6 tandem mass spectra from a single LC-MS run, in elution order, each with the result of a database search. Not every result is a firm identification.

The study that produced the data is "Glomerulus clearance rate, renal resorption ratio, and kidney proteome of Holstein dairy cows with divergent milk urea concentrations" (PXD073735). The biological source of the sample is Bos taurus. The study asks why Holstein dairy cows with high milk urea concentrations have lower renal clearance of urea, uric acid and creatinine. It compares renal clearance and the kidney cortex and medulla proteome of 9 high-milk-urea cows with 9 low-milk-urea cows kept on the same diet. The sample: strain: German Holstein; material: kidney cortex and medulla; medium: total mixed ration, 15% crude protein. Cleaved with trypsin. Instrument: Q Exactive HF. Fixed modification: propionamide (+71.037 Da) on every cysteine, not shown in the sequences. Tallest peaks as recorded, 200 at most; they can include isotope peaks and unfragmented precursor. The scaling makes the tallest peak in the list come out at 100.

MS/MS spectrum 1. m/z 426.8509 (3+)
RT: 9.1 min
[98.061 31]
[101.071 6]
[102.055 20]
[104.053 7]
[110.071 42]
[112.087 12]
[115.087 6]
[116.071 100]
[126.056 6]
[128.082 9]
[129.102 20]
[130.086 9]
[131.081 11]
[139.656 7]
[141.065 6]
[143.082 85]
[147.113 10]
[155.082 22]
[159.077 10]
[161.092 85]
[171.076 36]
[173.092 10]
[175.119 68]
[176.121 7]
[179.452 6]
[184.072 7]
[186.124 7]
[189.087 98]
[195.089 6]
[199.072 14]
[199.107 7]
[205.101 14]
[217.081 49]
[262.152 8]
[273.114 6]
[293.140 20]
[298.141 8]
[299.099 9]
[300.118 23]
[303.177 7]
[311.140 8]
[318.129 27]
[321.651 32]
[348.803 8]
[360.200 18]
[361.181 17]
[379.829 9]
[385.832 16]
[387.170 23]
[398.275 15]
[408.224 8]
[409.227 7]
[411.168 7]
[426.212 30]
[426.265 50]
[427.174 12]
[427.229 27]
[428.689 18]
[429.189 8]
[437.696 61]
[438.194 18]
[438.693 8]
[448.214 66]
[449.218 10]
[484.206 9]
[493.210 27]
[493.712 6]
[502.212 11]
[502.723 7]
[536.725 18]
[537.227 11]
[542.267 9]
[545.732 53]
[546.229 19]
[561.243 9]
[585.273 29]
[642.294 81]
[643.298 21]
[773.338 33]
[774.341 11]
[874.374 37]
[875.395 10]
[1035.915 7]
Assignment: STSETMGHSADR
ID confidence: secure, 99%
Peaks accounted for: b2 (189.087); a2 (161.092); y6 (642.294); y1 (175.119); y4 (448.214); y8^2 (437.696); y10^2 (545.732); internal SE (217.081); imm(H) (110.071); y8 (874.374); b2-H2O (171.076); y7 (773.338); y6^2 (321.651); y5 (585.273); internal TSE (318.129); y9-H2O^2 (493.210); internal TSE-H2O (300.118); y7^2 (387.170); y6 M+1 (643.298); y5^2 (293.140); imm(E) (102.055); y10^2 M+1 (546.229); y8^2 M+1 (438.194); y8-H2O^2 (428.689); y10-H2O^2 (536.725); y3 (361.181); internal SE-H2O (199.072); internal TMGH (427.174); imm(R-NH3) (112.087); internal SA-CO (131.081); y9^2 (502.212); y7 M+1 (774.341); y10-H2O^2 M+1 (537.227); internal SA (159.077); y4 M+1 (449.218); y8^2 M+2 (438.693); y8-H2O^2 M+1 (429.189); imm(M) (104.053); y1 M+1 (176.121); y9-H2O^2 M+1 (493.712); internal SA-H2O (141.065); internal GH (195.089)

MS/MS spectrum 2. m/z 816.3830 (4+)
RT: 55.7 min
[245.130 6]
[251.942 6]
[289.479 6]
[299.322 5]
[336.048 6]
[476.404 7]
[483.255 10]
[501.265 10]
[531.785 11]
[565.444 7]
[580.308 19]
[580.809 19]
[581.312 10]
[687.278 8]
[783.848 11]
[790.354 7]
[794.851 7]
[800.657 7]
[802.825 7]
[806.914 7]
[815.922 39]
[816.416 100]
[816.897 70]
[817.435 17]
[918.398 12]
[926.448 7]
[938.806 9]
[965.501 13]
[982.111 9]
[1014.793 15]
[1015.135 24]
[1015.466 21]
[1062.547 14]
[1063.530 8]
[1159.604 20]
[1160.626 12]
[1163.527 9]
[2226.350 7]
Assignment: TLTHEHLTMTFDCCYYPPPPSHEAISK picked at isotope +2
ID confidence: uncertain, 60%
Peaks accounted for: y11 (1159.604); y11^2 (580.308); y11^2 M+1 (580.809); y10 (1062.547); y9 (965.501); y10^2 (531.785); y11^2 M+2 (581.312); y9^2 (483.255)

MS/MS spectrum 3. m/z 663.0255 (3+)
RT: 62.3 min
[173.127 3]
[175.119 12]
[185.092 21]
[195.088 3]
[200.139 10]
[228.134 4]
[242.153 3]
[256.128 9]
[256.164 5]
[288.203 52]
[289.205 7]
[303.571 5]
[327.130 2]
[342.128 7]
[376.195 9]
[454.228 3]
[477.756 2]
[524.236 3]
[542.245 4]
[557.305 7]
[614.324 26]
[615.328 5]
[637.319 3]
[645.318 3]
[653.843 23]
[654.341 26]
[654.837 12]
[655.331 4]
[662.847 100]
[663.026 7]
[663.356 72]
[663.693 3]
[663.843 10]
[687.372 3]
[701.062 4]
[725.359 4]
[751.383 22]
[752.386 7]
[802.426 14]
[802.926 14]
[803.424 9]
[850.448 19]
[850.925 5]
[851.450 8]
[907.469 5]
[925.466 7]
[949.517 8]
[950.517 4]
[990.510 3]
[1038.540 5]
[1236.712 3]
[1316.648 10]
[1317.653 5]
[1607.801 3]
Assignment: (carb)-AAAKPENLSLVVHGPGDLR
ID confidence: favoured, 65%
Peaks accounted for: y2 (288.203); y6 (614.324); internal PENLSL (654.341); y7 (751.383); y8 (850.448); y1 (175.119); internal AK (200.139); y7^2 (376.195); y8 M+1 (851.450); y9 (949.517); y2 M+1 (289.205); y7 M+1 (752.386); p^3 (663.026); b9 (925.466); y5 (557.305); y6 M+1 (615.328); b10 (1038.540); b9-H2O (907.469); b7 (725.359); y9 M+1 (950.517); internal NL (228.134); b13^2 (687.372); b12 (1236.712); b9-H2O^2 (454.228); internal HG (195.088); internal GPGD (327.130)

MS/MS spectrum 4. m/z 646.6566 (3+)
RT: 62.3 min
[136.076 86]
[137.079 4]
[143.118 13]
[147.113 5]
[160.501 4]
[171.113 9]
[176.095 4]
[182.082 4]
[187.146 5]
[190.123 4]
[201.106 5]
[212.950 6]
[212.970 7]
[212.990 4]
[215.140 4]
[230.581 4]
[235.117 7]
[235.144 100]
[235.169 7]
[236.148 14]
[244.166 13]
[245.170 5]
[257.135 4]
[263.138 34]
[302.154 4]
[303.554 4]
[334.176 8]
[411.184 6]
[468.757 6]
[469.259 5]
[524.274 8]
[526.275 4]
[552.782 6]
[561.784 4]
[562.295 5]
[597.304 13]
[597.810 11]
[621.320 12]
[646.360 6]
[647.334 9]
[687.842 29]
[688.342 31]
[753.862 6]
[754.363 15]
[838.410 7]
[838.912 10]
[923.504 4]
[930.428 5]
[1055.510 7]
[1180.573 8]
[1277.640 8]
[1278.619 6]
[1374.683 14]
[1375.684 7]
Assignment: YVAVMPPHIGDHPLTGAY
ID confidence: secure, 99%
Peaks accounted for: a2 (235.144); imm(Y) (136.076); b2 (263.138); y13^2 M+1 (688.342); y13^2 (687.842); y13 (1374.683); a2 M+1 (236.148); internal VA-CO (143.118); y6 (621.320); y16^2 M+1 (838.912); internal VA (171.113); b3 (334.176); b11 (1180.573); y12 (1277.640); y5 (524.274); y13 M+1 (1375.684); y16^2 (838.410); internal PH (235.117); y4 (411.184); y9 (930.428); internal LT-CO (187.146); internal LT (215.140); internal AVM (302.154); imm(Y) M+1 (137.079); y1 (182.082)

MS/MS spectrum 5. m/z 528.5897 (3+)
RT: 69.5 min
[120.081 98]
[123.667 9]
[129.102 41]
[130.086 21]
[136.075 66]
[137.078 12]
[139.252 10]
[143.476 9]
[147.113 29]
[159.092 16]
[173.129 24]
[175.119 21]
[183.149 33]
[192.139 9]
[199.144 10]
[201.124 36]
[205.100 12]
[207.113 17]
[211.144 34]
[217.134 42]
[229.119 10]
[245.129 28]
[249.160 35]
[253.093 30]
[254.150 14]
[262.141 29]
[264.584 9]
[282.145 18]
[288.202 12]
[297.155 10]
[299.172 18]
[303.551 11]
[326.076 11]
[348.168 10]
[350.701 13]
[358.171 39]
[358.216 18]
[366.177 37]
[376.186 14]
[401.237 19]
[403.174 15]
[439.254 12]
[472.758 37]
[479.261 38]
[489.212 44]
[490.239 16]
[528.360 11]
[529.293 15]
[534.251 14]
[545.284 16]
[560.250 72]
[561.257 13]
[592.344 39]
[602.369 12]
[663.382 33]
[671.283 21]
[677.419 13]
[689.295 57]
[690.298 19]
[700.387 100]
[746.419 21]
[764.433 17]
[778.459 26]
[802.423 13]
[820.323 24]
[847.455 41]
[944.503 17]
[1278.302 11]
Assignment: DHLLLATMEAMN(-nh3)GGK
ID confidence: favoured, 70%
Peaks accounted for: y6 (560.250); y7 (689.295); y5 (489.212); y1-H2O (129.102); y4 (358.171); b5 (592.344); b4 (479.261); b3 (366.177); b6 (663.382); b2 (253.093); y1 (147.113); b7-H2O (746.419); y1-NH3 (130.086); y7-H2O (671.283); y7 M+1 (690.298); b7 (764.433); y6 M+1 (561.257); b3-H2O (348.168)

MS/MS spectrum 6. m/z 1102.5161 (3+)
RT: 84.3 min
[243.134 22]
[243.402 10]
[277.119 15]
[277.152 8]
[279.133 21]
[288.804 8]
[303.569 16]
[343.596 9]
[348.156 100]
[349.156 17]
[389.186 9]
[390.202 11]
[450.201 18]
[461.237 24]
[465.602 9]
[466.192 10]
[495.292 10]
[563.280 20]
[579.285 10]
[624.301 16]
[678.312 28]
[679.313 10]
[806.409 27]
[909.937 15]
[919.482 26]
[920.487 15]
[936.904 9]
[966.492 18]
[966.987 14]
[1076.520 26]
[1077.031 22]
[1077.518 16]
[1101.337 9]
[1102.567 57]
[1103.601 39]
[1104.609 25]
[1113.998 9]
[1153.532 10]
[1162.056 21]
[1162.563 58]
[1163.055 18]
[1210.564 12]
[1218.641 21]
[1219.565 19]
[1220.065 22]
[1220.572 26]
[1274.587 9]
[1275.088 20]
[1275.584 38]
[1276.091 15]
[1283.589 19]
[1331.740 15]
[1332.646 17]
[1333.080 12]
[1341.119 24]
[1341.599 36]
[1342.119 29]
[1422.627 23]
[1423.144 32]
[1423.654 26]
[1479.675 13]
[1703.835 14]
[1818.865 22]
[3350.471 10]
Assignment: AFELYDQDGNGYIDENELDALLKDLCEK picked at isotope +1
ID confidence: secure, 98%
Peaks accounted for: b3 (348.156); y20^2 M+1 (1162.563); y22-NH3^2 M+1 (1275.584); y5 (678.312); y6 (806.409); y7 (919.482); y21^2 M+2 (1220.572); y18^2 (1076.520); y23^2 (1341.119); b4 (461.237); y24^2 (1422.627); y21^2 M+1 (1220.065); y15 (1818.865); y18^2 M+1 (1077.031); internal EL (243.134); y20^2 (1162.056); y10 (1218.641); y22-NH3^2 (1275.088); y4 (563.280); y22^2 (1283.589); y21^2 (1219.565); y3 (450.201); y20^2 M+2 (1163.055); y16^2 (966.492); b3 M+1 (349.156); b5 (624.301); y22-NH3^2 M+2 (1276.091); y11 (1331.740); y15^2 (909.937); internal FE (277.119); y7 M+1 (920.487); y14 (1703.835); y16^2 M+1 (966.987); y21-H2O^2 (1210.564); internal FEL (390.202); y5 M+1 (679.313); y20-NH3^2 (1153.532); y22-H2O^2 (1274.587); internal LY (277.152)